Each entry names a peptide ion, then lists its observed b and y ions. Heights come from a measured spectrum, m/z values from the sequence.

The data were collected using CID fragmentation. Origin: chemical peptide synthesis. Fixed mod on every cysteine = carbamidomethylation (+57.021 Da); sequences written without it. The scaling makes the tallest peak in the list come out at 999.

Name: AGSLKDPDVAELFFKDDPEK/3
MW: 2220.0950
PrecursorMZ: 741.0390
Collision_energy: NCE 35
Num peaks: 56
216.098 3 b3
229.142 1 b5^2
276.155 12 y2
302.135 4 y5^2
329.182 11 b4
335.182 2 b7^2
366.182 3 y6^2
373.208 235 y3
439.716 11 y7^2
442.230 19 b9^2
457.277 14 b5
477.748 20 b10^2
488.235 41 y4
513.251 21 y8^2
542.269 33 b11^2
569.793 30 y9^2
572.304 73 b6
598.812 28 b12^2
603.262 40 y5
634.314 15 y10^2
669.357 29 b7
669.832 29 y11^2
672.346 31 b13^2
719.367 71 y12^2
731.357 48 y6
784.384 49 b8
809.927 10 b15^2
825.406 171 y14^2
867.441 132 b16^2
878.425 94 y7
882.920 56 y15^2
883.452 123 b9
924.954 999 b17^2
946.967 89 y16^2
954.489 29 b10
973.481 13 b18^2
1003.509 15 y17^2
1025.494 85 y8
1038.002 85 b19^2
1047.026 13 y18^2
1075.536 6 y19^2
1083.532 62 b11
1138.578 28 y9
1196.616 27 b12
1267.620 11 y10
1338.658 7 y11
1343.684 16 b13
1437.726 2 y12
1490.753 9 b14
1552.753 1 y13
1618.848 1 b15
1649.806 1 y14
1733.875 1 b16
1764.833 1 y15
1848.901 1 b17
1945.954 1 b18

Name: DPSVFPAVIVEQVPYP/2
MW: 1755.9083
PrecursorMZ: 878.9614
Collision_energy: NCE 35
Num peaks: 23
376.187 362 y3
399.187 52 b4
475.255 39 y4
546.256 176 b5
603.314 50 y5
643.309 33 b6
714.346 129 b7
732.356 65 y6
813.414 616 b8
831.425 230 y7
926.498 279 b9
944.509 416 y8
1025.567 201 b10
1043.577 15 y9
1154.609 81 b11
1211.667 198 y11
1282.668 59 b12
1358.735 92 y12
1381.736 999 b13
1478.789 67 b14
1544.836 5 y14
1641.852 47 b15
1641.889 47 y15

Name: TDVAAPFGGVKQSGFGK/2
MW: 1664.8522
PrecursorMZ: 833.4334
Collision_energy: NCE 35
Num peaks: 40
316.150 32 b3
351.203 18 y3
387.187 31 b4
408.224 17 y4
454.253 1 y9^2
458.225 97 b5
482.764 6 y10^2
495.256 37 y5
522.280 2 b11^2
555.277 10 b6
556.298 17 y11^2
586.309 13 b12^2
604.825 478 y12^2
623.315 42 y6
640.343 176 y13^2
658.336 5 b14^2
675.862 124 y14^2
702.346 17 b7
725.396 425 y15^2
731.870 11 b15^2
751.410 80 y7
759.367 7 b8
760.381 10 b16^2
782.910 15 y16^2
816.389 31 b9
850.478 22 y8
907.500 50 y9
915.457 31 b10
964.521 115 y10
1043.552 14 b11
1111.589 47 y11
1171.611 31 b12
1208.642 999 y12
1258.643 12 b13
1279.679 88 y13
1315.664 11 b14
1350.716 39 y14
1449.785 2 y15
1462.733 33 b15
1519.754 11 b16

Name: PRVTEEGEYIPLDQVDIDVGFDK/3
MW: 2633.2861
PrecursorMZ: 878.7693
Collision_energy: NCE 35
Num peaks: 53
254.161 10 b2
262.140 18 y2
283.153 2 y5^2
292.164 12 b5^2
353.230 15 b3
385.196 15 b7^2
397.208 30 y7^2
409.208 34 y3
449.717 22 b8^2
454.277 37 b4
466.230 60 y4
504.256 61 y9^2
531.249 163 b9^2
565.298 81 y5
568.285 28 y10^2
583.320 64 b5
587.791 150 b10^2
636.317 121 b11^2
680.325 106 y6
682.341 60 y12^2
692.859 114 b12^2
712.362 78 b6
730.867 999 y13^2
750.372 199 b13^2
769.384 155 b7
787.409 172 y14^2
793.409 117 y7
814.402 334 b14^2
863.936 392 b15^2
898.427 119 b8
908.436 184 y8
921.449 94 b16^2
933.462 47 y16^2
977.991 74 b17^2
1007.504 103 y9
1026.494 37 y18^2
1035.505 60 b18^2
1061.490 212 b9
1085.039 53 b19^2
1113.550 284 b20^2
1135.563 84 y10
1141.539 78 y20^2
1174.574 389 b10
1191.073 48 y21^2
1244.598 49 b22^2
1250.590 57 y11
1271.627 27 b11
1363.674 36 y12
1384.711 32 b12
1460.727 369 y13
1499.738 8 b13
1573.811 8 y14
1627.796 7 b14